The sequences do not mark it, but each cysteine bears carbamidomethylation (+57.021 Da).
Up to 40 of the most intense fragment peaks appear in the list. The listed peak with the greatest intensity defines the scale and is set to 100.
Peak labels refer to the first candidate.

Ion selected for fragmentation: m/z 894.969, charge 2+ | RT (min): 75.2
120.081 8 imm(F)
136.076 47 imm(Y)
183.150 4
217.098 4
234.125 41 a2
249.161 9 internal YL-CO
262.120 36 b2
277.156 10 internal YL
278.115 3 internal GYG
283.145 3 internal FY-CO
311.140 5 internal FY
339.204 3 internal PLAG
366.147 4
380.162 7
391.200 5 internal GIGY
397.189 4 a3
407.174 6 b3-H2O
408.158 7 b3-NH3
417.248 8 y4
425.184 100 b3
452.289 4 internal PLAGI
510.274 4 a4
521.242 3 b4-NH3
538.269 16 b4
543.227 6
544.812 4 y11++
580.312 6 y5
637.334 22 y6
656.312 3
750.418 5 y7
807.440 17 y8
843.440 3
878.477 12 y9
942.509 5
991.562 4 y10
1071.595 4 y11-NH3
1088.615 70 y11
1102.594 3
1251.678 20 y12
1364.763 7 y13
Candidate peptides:
#1 NFYLYPLAGIGYGNVK | almost certain, 99%
PTMs: none
Monoisotopic mass: 1787.9247 Da
Intensity explained: 93%
Bonds covered: 11 of 15
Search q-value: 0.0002
Precursor neutral mass: 1787.923 Da

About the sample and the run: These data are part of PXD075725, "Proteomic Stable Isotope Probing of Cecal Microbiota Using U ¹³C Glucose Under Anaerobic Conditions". Experimental condition: organism: mouse cecal microbiota; treatment: 100% U-13C glucose labelling; medium: deoxygenated M9 medium with 0.3 g/L sodium thioglycolate; setting: anaerobic incubation. Digestion of the proteins employed trypsin. Spectra from Orbitrap Fusion Lumos, fragmentation method HCD.